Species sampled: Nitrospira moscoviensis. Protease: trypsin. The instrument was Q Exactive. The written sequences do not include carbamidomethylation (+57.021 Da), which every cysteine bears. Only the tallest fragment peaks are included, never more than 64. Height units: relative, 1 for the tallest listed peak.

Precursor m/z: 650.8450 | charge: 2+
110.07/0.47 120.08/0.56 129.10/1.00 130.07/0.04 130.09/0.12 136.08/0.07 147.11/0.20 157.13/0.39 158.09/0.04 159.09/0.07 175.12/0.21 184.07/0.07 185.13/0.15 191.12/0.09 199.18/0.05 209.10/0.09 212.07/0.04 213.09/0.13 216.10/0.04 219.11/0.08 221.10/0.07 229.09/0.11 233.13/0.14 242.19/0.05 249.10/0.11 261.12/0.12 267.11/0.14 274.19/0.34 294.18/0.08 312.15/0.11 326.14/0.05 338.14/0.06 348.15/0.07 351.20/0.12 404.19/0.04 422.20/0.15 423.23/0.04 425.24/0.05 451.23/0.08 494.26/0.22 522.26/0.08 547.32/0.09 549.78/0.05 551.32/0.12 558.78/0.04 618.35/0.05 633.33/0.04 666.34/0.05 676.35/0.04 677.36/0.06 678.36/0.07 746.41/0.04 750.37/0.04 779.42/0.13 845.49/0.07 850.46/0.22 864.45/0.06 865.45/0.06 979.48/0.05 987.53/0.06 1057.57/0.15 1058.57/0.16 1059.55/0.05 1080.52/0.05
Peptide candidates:
  AIEHALDSLGFK, probability 0.99
Modified residues: none
Formula: C59H93N15O18
Theoretical neutral mass: 1299.6823 Da
Error: -5.3 ppm
Intensity explained: 58%
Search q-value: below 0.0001
From protein: Phosphoribosylformylglycinamidine synthase subunit PurS (purS, A0A0K2GAV8)
Organism: Nitrospira moscoviensis
Labelled peaks: 110.07 is immonium H; 120.08 is immonium F; 129.10 is y1-H2O; 130.09 is y1-NH3; 147.11 is y1; 157.13 is a2; 185.13 is b2; 209.10 is internal HA; 249.10 is internal EH-H2O; 267.11 is internal EH; 294.18 is y2; 338.14 is internal EHA; 351.20 is y3; 423.23 is a4; 451.23 is b4; 494.26 is y9 2+; 522.26 is b5; 549.78 is y10-H2O 2+; 551.32 is y5; 558.78 is y10 2+; 666.34 is y6; 779.42 is y7; 850.46 is y8; 987.53 is y9